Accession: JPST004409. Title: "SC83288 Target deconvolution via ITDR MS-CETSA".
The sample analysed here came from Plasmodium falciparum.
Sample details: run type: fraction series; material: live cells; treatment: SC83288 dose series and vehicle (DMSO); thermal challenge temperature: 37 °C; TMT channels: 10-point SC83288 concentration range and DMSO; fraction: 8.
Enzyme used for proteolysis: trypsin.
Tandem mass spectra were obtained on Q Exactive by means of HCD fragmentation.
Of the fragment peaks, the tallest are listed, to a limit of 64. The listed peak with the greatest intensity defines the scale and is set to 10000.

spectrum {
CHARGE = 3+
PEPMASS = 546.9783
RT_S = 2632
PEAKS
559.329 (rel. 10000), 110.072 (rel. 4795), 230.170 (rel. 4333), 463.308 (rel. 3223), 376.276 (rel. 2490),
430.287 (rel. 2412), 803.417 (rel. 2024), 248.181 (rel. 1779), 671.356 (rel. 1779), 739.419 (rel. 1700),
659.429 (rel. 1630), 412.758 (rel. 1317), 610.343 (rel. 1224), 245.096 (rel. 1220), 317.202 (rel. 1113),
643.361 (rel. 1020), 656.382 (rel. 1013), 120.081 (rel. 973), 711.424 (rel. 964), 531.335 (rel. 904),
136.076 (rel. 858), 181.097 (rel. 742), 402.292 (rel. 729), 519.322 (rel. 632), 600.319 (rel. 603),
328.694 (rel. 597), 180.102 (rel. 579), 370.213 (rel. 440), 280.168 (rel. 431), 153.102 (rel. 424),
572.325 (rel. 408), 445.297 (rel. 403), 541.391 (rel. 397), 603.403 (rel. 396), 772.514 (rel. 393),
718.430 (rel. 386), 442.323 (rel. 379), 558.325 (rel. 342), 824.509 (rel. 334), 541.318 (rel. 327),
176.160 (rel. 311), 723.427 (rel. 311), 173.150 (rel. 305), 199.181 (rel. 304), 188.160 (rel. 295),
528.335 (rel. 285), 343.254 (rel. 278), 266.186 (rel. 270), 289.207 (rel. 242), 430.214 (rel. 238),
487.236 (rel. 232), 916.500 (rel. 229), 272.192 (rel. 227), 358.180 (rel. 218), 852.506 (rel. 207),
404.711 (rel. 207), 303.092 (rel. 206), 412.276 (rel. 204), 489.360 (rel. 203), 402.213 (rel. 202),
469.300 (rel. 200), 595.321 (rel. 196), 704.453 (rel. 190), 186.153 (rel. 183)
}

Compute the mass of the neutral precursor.
In daltons, 1637.913, from (m/z − 1.00728) × 3.

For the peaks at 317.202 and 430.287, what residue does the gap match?
Taking the difference yields 113.085, in agreement with leucine or isoleucine (L/I), residue mass 113.084.

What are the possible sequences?
[TMT6plex]-SIEPM[Oxidation]IIM[Oxidation]SK[TMT6plex] (prob. 99%)

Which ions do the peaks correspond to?
230.170 is intact tag; 245.096 is internal PM[Oxidation]; 289.207 is a1; 317.202 is b1; 358.180 is internal PM[Oxidation]I; 376.276 is y1; 402.292 is a2; 412.276 is b2-18; 430.287 is b2; 445.297 is y2-18; 463.308 is y2; 531.335 is a3; 541.318 is b3-18; 559.329 is b3; 610.343 is y3; 656.382 is b4; 659.429 is y4-64; 723.427 is y4; 739.419 is b5-64; 772.514 is y5-64; 803.417 is b5; 852.506 is b6-64; 916.500 is b6

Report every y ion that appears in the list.
y1, y2, y3 and y4.

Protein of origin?
Parasitophorous vacuolar protein 5, putative (PF3D7_0925900, Q8I2Q0), residues 168 to 177.